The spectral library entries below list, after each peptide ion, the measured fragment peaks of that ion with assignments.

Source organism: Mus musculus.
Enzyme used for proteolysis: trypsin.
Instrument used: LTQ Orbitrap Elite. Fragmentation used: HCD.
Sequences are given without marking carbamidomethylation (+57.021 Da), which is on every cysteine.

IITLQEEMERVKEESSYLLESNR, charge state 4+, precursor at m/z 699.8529
1) 199.180 (rel. int. 1.00) [a2]
2) 618.318 (rel. int. 0.64) [y5]
3) 505.234 (rel. int. 0.59) [y4]
4) 187.143 (rel. int. 0.49) [IT-CO internal]
5) 227.174 (rel. int. 0.35) [b2]
6) 376.192 (rel. int. 0.34) [y3]
7) 731.402 (rel. int. 0.28) [y6]
8) 215.138 (rel. int. 0.21) [IT internal]
9) 136.075 (rel. int. 0.20) [imm. Y]
10) 1114.525 (rel. int. 0.18) [y18^2]
11) 1178.553 (rel. int. 0.15) [y19^2]
12) 857.415 (rel. int. 0.14) [y21^3]
13) 328.221 (rel. int. 0.13) [b3]
14) 894.465 (rel. int. 0.11) [y7]
15) 1170.042 (rel. int. 0.11) [y19-NH3^2]
16) 310.211 (rel. int. 0.10) [b3-H2O]
17) 175.118 (rel. int. 0.09) [y1]
18) 195.088 (rel. int. 0.09)
19) 133.085 (rel. int. 0.09)
20) 1068.525 (rel. int. 0.09) [y9]
21) 1050.005 (rel. int. 0.09) [y17^2]
22) 780.366 (rel. int. 0.09)
23) 981.494 (rel. int. 0.08) [y8]
24) 129.102 (rel. int. 0.07)
25) 343.196 (rel. int. 0.07) [TLQ internal]
26) 952.553 (rel. int. 0.06)
27) 258.107 (rel. int. 0.06) [QE internal]
28) 487.223 (rel. int. 0.06) [y4-H2O]
29) 985.478 (rel. int. 0.06) [y16^2]
30) 178.051 (rel. int. 0.06)
31) 242.149 (rel. int. 0.06) [LQ internal]
32) 1326.612 (rel. int. 0.06) [y11]
33) 786.037 (rel. int. 0.05) [y19^3]
34) 1197.569 (rel. int. 0.05) [y10]
35) 851.745 (rel. int. 0.05)
36) 855.933 (rel. int. 0.05) [b14-H2O^2]
37) 780.036 (rel. int. 0.05)
38) 1169.548 (rel. int. 0.05) [y19-H2O^2]
39) 245.128 (rel. int. 0.04)
40) 824.067 (rel. int. 0.04)
41) 902.429 (rel. int. 0.04)
42) 210.024 (rel. int. 0.04)
43) 952.058 (rel. int. 0.04)
44) 920.453 (rel. int. 0.04)
45) 177.112 (rel. int. 0.04)
46) 1106.015 (rel. int. 0.04) [y18-NH3^2]
47) 203.019 (rel. int. 0.04)
48) 472.240 (rel. int. 0.04) [TLQE internal]
49) 120.080 (rel. int. 0.04)
50) 197.128 (rel. int. 0.04) [IT-H2O internal]
51) 601.288 (rel. int. 0.04) [y5-NH3]
52) 919.963 (rel. int. 0.03) [y15^2]
53) 243.132 (rel. int. 0.03) [LE internal]
54) 1106.535 (rel. int. 0.03)
55) 636.302 (rel. int. 0.03)
56) 241.081 (rel. int. 0.03)
57) 137.059 (rel. int. 0.03)
58) 763.956 (rel. int. 0.03)
59) 855.442 (rel. int. 0.03) [y14^2]
60) 774.360 (rel. int. 0.03)
61) 749.392 (rel. int. 0.03)
62) 289.161 (rel. int. 0.03) [y2]
63) 1017.458 (rel. int. 0.03)
64) 870.530 (rel. int. 0.03)
Assignment confidence: almost certain, 99%

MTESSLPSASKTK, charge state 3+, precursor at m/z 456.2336
1) 718.409 (rel. int. 1.00) [y7]
2) 129.102 (rel. int. 0.71) [y1-H2O]
3) 359.708 (rel. int. 0.52) [y7^2]
4) 621.356 (rel. int. 0.52) [y6]
5) 173.128 (rel. int. 0.46)
6) 160.079 (rel. int. 0.45)
7) 578.837 (rel. int. 0.26)
8) 205.100 (rel. int. 0.26) [a2]
9) 147.113 (rel. int. 0.24) [y1]
10) 231.097 (rel. int. 0.23)
11) 534.326 (rel. int. 0.21) [y5]
12) 635.859 (rel. int. 0.20)
13) 700.398 (rel. int. 0.19) [y7-H2O]
14) 233.095 (rel. int. 0.18) [b2]
15) 131.070 (rel. int. 0.18)
16) 286.103 (rel. int. 0.18)
17) 627.346 (rel. int. 0.18)
18) 471.256 (rel. int. 0.18) [PSASK internal]
19) 203.103 (rel. int. 0.17)
20) 678.357 (rel. int. 0.17)
21) 216.134 (rel. int. 0.16)
22) 463.289 (rel. int. 0.15) [y4]
23) 130.086 (rel. int. 0.15) [y1-NH3]
24) 149.081 (rel. int. 0.14)
25) 471.771 (rel. int. 0.13)
26) 387.152 (rel. int. 0.13)
27) 215.085 (rel. int. 0.13) [b2-H2O]
28) 710.345 (rel. int. 0.13)
29) 344.129 (rel. int. 0.12) [b3-H2O]
30) 626.853 (rel. int. 0.12)
31) 500.176 (rel. int. 0.12)
32) 178.053 (rel. int. 0.12)
33) 1005.552 (rel. int. 0.12) [y10]
34) 270.145 (rel. int. 0.11)
35) 248.160 (rel. int. 0.11) [y2]
36) 354.155 (rel. int. 0.11)
37) 157.097 (rel. int. 0.11)
38) 275.207 (rel. int. 0.11)
39) 129.055 (rel. int. 0.10)
40) 572.301 (rel. int. 0.10) [PSASKT internal]
41) 351.205 (rel. int. 0.10)
42) 175.119 (rel. int. 0.10)
43) 185.092 (rel. int. 0.10)
44) 369.140 (rel. int. 0.10)
45) 461.271 (rel. int. 0.10)
46) 350.703 (rel. int. 0.09) [y7-H2O^2]
47) 241.128 (rel. int. 0.09)
48) 214.119 (rel. int. 0.09)
49) 201.123 (rel. int. 0.09)
50) 136.076 (rel. int. 0.09)
51) 376.256 (rel. int. 0.09) [y3]
52) 343.161 (rel. int. 0.09) [PSAS internal]
53) 518.185 (rel. int. 0.09)
54) 300.119 (rel. int. 0.09)
55) 882.465 (rel. int. 0.09)
56) 528.314 (rel. int. 0.08)
57) 371.192 (rel. int. 0.08)
58) 631.358 (rel. int. 0.08)
59) 918.523 (rel. int. 0.08) [y9]
60) 796.432 (rel. int. 0.07)
61) 197.092 (rel. int. 0.07)
62) 199.180 (rel. int. 0.07)
63) 268.092 (rel. int. 0.07)
64) 187.144 (rel. int. 0.07)
Assignment confidence: almost certain, 99%

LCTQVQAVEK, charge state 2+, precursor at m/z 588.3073
1) 902.492 (rel. int. 1.00) [y8]
2) 131.118 (rel. int. 0.88)
3) 673.386 (rel. int. 0.59) [y6]
4) 274.121 (rel. int. 0.58) [b2]
5) 131.070 (rel. int. 0.51)
6) 446.261 (rel. int. 0.40) [y4]
7) 574.318 (rel. int. 0.39) [y5]
8) 149.081 (rel. int. 0.36)
9) 129.102 (rel. int. 0.32) [y1-H2O]
10) 801.445 (rel. int. 0.31) [y7]
11) 246.127 (rel. int. 0.30) [a2]
12) 257.095 (rel. int. 0.30)
13) 129.055 (rel. int. 0.26)
14) 147.113 (rel. int. 0.24) [y1]
15) 276.155 (rel. int. 0.24) [y2]
16) 230.113 (rel. int. 0.23) [TQ internal]
17) 258.144 (rel. int. 0.23) [y2-H2O]
18) 157.133 (rel. int. 0.22)
19) 557.294 (rel. int. 0.21) [y5-NH3]
20) 299.171 (rel. int. 0.20) [VQA internal]
21) 178.053 (rel. int. 0.20)
22) 375.224 (rel. int. 0.19) [y3]
23) 528.278 (rel. int. 0.19)
24) 205.107 (rel. int. 0.19)
25) 784.421 (rel. int. 0.18) [y7-NH3]
26) 210.025 (rel. int. 0.18)
27) 284.160 (rel. int. 0.18)
28) 176.020 (rel. int. 0.17)
29) 212.041 (rel. int. 0.17)
30) 223.117 (rel. int. 0.16)
31) 1062.520 (rel. int. 0.15) [y9]
32) 130.086 (rel. int. 0.14) [y1-NH3]
33) 477.256 (rel. int. 0.13)
34) 133.043 (rel. int. 0.13) [imm. C(cam)]
35) 341.964 (rel. int. 0.13)
36) 228.134 (rel. int. 0.12) [QV internal]
37) 297.154 (rel. int. 0.12)
38) 410.201 (rel. int. 0.11)
39) 556.308 (rel. int. 0.11) [y5-H2O]
40) 212.102 (rel. int. 0.11) [TQ-H2O internal]
41) 171.076 (rel. int. 0.11)
42) 279.143 (rel. int. 0.11)
43) 241.128 (rel. int. 0.10)
44) 412.710 (rel. int. 0.10)
45) 627.344 (rel. int. 0.10)
46) 167.092 (rel. int. 0.10)
47) 240.134 (rel. int. 0.10)
48) 390.142 (rel. int. 0.10) [CTQ internal]
49) 329.181 (rel. int. 0.10) [TQV internal]
50) 160.042 (rel. int. 0.10)
51) 194.030 (rel. int. 0.09)
52) 187.096 (rel. int. 0.09)
53) 262.085 (rel. int. 0.09) [CT internal]
54) 234.090 (rel. int. 0.08) [CT-CO internal]
55) 339.165 (rel. int. 0.08)
56) 183.113 (rel. int. 0.08)
57) 155.118 (rel. int. 0.08)
58) 371.189 (rel. int. 0.08)
59) 427.224 (rel. int. 0.08)
60) 315.164 (rel. int. 0.08)
61) 443.243 (rel. int. 0.08) [y8-H2O^2 iso1]
62) 442.744 (rel. int. 0.07) [y8-H2O^2]
63) 522.759 (rel. int. 0.07) [y9-H2O^2]
64) 428.207 (rel. int. 0.06)
Assignment confidence: almost certain, 99%

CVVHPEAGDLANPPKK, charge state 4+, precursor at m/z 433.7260
1) 469.313 (rel. int. 1.00) [y4]
2) 965.411 (rel. int. 0.75) [b9]
3) 232.111 (rel. int. 0.50) [a2]
4) 483.210 (rel. int. 0.38) [b9^2]
5) 372.259 (rel. int. 0.34) [y3]
6) 226.155 (rel. int. 0.32) [PK internal]
7) 470.186 (rel. int. 0.26) [PEAGD internal]
8) 129.102 (rel. int. 0.26) [y1-H2O]
9) 178.053 (rel. int. 0.24)
10) 566.329 (rel. int. 0.23) [y5-NH3]
11) 496.232 (rel. int. 0.22) [b4]
12) 706.312 (rel. int. 0.21)
13) 323.207 (rel. int. 0.20) [PPK internal]
14) 260.106 (rel. int. 0.17) [b2]
15) 583.356 (rel. int. 0.16) [y5]
16) 341.217 (rel. int. 0.16)
17) 235.160 (rel. int. 0.16) [y4^2]
18) 521.307 (rel. int. 0.16)
19) 237.134 (rel. int. 0.13) [VH internal]
20) 215.085 (rel. int. 0.12)
21) 474.203 (rel. int. 0.12) [b9-H2O^2]
22) 283.667 (rel. int. 0.11) [y5-NH3^2]
23) 133.042 (rel. int. 0.10) [a1]
24) 227.102 (rel. int. 0.10) [PE internal]
25) 1078.489 (rel. int. 0.10) [b10]
26) 607.244 (rel. int. 0.09)
27) 261.158 (rel. int. 0.09)
28) 275.207 (rel. int. 0.08) [y2]
29) 147.113 (rel. int. 0.08) [y1]
30) 948.378 (rel. int. 0.07)
31) 451.304 (rel. int. 0.07) [y4-H2O]
32) 223.155 (rel. int. 0.07)
33) 654.394 (rel. int. 0.06) [y6]
34) 468.238 (rel. int. 0.06) [a4]
35) 186.087 (rel. int. 0.06) [AN internal]
36) 210.024 (rel. int. 0.05)
37) 244.093 (rel. int. 0.05) [AGD internal]
38) 424.254 (rel. int. 0.05)
39) 130.086 (rel. int. 0.05) [y1-NH3]
40) 212.040 (rel. int. 0.05)
41) 160.042 (rel. int. 0.05)
42) 176.019 (rel. int. 0.05)
43) 722.330 (rel. int. 0.05) [b6]
44) 354.250 (rel. int. 0.05) [y3-H2O]
45) 141.101 (rel. int. 0.05)
46) 207.112 (rel. int. 0.05)
47) 819.399 (rel. int. 0.05)
48) 209.139 (rel. int. 0.05) [VH-CO internal]
49) 244.164 (rel. int. 0.04)
50) 220.107 (rel. int. 0.04)
51) 805.385 (rel. int. 0.04)
52) 949.396 (rel. int. 0.04)
53) 199.107 (rel. int. 0.04) [PE-CO internal]
54) 479.211 (rel. int. 0.04)
55) 136.075 (rel. int. 0.04)
56) 637.366 (rel. int. 0.04) [y6-NH3]
57) 525.754 (rel. int. 0.04)
58) 583.271 (rel. int. 0.04) [PEAGDL internal]
59) 359.174 (rel. int. 0.04) [b3]
60) 184.108 (rel. int. 0.04)
61) 425.697 (rel. int. 0.04) [b8^2]
62) 298.139 (rel. int. 0.04) [PEA internal]
63) 169.096 (rel. int. 0.04)
64) 235.119 (rel. int. 0.04) [HP internal]
Assignment confidence: almost certain, 99%